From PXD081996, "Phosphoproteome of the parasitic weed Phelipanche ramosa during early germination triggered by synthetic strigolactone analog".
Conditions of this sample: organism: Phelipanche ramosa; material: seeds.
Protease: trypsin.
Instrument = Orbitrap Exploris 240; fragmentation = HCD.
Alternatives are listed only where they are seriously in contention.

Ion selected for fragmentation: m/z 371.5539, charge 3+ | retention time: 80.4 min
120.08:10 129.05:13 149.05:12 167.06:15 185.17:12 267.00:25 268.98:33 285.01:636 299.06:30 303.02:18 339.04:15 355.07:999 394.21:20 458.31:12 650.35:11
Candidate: LLVHLQFDK
Match probability: 90%
Chemical formula: C53H85N13O13 | Matched intensity: 2% | Observed mass: 1111.640 Da | Order taken from the database: L1-V3, L5-K9
Peak identities:
120.08 10 F immonium
129.05 13 ?
149.05 12 ?
167.06 15 ?
185.17 12 ?
267.00 25 ?
268.98 33 ?
285.01 636 ?
299.06 30 ?
303.02 18 ?
339.04 15 ?
355.07 999 ?
394.21 20 y6^2+
458.31 12 ?
650.35 11 y5